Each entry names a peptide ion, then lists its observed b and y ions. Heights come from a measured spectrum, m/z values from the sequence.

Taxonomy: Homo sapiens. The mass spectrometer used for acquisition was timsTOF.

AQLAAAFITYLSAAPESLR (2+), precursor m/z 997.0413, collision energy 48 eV
200.103	99	b_2
455.261	73	b_5
526.298	88	b_6
601.330	65	y_5
672.367	38	y_6
673.367	88	b_7
743.405	44	y_7
786.451	88	b_8
830.437	100	y_8
887.499	99	b_9
943.521	41	y_9
1106.584	10	y_10
1207.632	17	y_11
1320.716	68	y_12
1321.715	50	b_13
1467.784	8	y_13
1538.821	50	y_14

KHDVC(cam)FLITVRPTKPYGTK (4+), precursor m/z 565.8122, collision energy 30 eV
305.182	20	y_3
320.647	27	b_5^2+
381.188	20	b_3
468.245	14	y_4
480.257	54	b_4
507.266	23	b_8^2+
565.298	58	y_5
573.835	33	y_10^2+
624.359	100	y_11^2+
640.287	30	b_5
680.901	65	y_12^2+
737.443	42	y_13^2+
787.356	15	b_6
810.977	28	y_14^2+
890.993	46	y_15^2+
891.493	25	y_8
900.440	19	b_7
940.527	48	y_16^2+
1247.711	22	y_11

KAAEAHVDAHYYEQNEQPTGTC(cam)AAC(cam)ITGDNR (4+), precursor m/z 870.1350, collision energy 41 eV
289.162	59	y_2
404.189	100	y_3
461.210	37	y_4
562.258	65	y_5
597.289	62	b_11^2+
675.342	7	y_6
707.383	62	b_7
743.341	66	b_13^2+
747.327	86	y_14^2+
807.371	84	b_14^2+
835.373	54	y_7
906.410	60	y_8
977.447	53	y_9
992.943	60	b_17^2+
1030.506	38	b_10
1137.478	23	y_10
1295.547	36	y_12
1322.080	7	b_24^2+

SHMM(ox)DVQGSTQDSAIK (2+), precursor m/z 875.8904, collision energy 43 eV
225.098	77	b_2
260.197	48	y_2
356.139	95	b_3
418.266	39	y_4
503.174	75	b_4
533.293	100	y_5
717.269	88	b_6
762.399	75	y_7
845.328	97	b_7
849.431	56	y_8
906.453	40	y_9
989.382	86	b_9
1034.511	37	y_10
1133.580	17	y_11

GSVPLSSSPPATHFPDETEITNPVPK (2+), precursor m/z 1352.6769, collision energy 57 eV
440.287	100	y_4
541.298	73	b_6
554.330	77	y_5
1339.674	44	y_12
1365.680	71	b_14
1486.742	73	y_13

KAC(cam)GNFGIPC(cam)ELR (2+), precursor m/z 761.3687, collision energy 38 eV
288.203	9	y_2
360.170	14	b_3
417.191	7	b_4
531.234	3	b_5
577.276	13	y_4
674.329	100	y_5
678.303	11	b_6
735.324	8	b_7
787.413	13	y_6
844.435	29	y_7
848.408	31	b_8
945.461	8	b_9
991.503	21	y_8
1105.492	8	b_10
1105.546	4	y_9
1162.567	26	y_10
1234.534	15	b_11
1322.598	11	y_11
1393.635	14	y_12

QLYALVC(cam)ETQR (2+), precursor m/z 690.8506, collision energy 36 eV
405.213	100	b_3
476.250	69	b_4
533.268	64	y_4
589.334	46	b_5
693.298	88	y_5
792.367	88	y_6
848.433	87	b_7
905.451	90	y_7
976.488	14	y_8
1139.551	54	y_9
1252.635	48	y_10

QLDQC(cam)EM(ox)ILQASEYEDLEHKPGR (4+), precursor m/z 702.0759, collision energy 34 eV
242.150	58	b_2
329.193	56	y_3
357.177	63	b_3
457.288	56	y_4
485.235	41	b_4
594.347	24	y_5
622.307	20	y_10^2+
686.828	100	y_11^2+
723.390	28	y_6
730.344	38	y_12^2+
765.863	26	y_13^2+
774.309	62	b_6
829.892	38	y_14^2+
836.474	28	y_7
886.434	29	y_15^2+
921.344	34	b_7
951.501	13	y_8
1016.494	34	y_17^2+
1034.428	14	b_8
1080.543	13	y_9
1147.512	52	b_9

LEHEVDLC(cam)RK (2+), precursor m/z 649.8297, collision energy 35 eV
380.193	79	b_3
463.245	34	y_3
509.235	61	b_4
576.329	92	y_4
608.304	18	b_5
691.356	86	y_5
723.331	100	b_6
790.424	43	y_6
836.415	33	b_7
919.467	50	y_7
1056.526	47	y_8

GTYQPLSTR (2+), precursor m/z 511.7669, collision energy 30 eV
363.199	18	y_3
476.283	17	y_4
547.251	19	b_5
573.336	100	y_5
701.394	27	y_6
747.367	14	b_7
848.415	13	b_8
864.457	17	y_7

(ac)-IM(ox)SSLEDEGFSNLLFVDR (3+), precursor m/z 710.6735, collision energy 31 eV
290.146	51	y_2
389.214	48	y_3
536.283	100	y_4
555.801	57	y_9^2+
649.367	71	y_5
762.451	44	y_6
876.494	71	y_7
914.442	80	y_16^2+
963.526	73	y_8
1110.594	48	y_9
1167.616	30	y_10

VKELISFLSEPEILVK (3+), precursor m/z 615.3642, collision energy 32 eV
359.265	100	y_3
470.297	71	b_4
631.356	54	y_11^2+
670.413	82	b_6
698.445	53	y_6
743.414	62	b_13^2+
817.482	74	b_7
827.487	76	y_7
914.519	51	y_8
1027.603	40	y_9

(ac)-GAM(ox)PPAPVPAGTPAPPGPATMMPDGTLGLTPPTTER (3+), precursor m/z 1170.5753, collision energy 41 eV
405.209	44	y_3
603.310	22	y_5
700.362	93	y_6
727.878	100	y_14^2+
793.398	67	y_15^2+
801.410	35	y_7
909.442	68	y_17^2+
971.516	35	y_9
1119.051	93	y_22^2+
1154.569	62	y_23^2+
1203.096	73	y_24^2+
1454.749	8	y_14

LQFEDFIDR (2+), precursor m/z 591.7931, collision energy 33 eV
175.119	21	y_1
242.150	19	b_2
290.146	25	y_2
389.218	15	b_3
403.230	23	y_3
518.261	8	b_4
550.298	36	y_4
665.325	13	y_5
794.368	27	y_6
941.436	100	y_7
1069.495	14	y_8